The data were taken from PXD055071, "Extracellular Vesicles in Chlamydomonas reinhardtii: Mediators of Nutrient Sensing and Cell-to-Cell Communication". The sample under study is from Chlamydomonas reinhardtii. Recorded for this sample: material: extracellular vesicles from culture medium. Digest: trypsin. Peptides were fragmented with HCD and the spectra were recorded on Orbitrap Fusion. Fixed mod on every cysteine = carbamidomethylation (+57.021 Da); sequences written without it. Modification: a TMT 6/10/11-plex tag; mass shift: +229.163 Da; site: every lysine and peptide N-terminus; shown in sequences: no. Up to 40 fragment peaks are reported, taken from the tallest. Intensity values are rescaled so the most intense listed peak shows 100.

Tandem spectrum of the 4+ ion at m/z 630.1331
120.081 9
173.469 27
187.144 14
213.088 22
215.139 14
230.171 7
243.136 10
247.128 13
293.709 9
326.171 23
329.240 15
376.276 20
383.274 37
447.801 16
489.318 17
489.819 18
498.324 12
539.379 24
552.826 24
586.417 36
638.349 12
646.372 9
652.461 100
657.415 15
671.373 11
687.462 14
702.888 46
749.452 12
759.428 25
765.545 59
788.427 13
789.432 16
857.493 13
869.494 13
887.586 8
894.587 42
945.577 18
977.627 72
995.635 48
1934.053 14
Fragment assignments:
120.08  imm F
230.17  intact tag
293.71  y3(2+)
376.28  y1
552.83  b6(2+)
586.42  y3
687.46  y4
702.89  b8(2+)
759.43  b9(2+)
857.49  b11-18(2+)
Putative peptide: KDGTPFWNLLTVTPIK - strong, 90%
Modified residues: only the fixed ones
Elemental formula: C111[13C]12H196N23[15N]3O29
Share of listed intensity explained: 22%
Bonds covered: 6 of 15
Organism: Chlamydomonas reinhardtii
Measured neutral mass: 2516.503 Da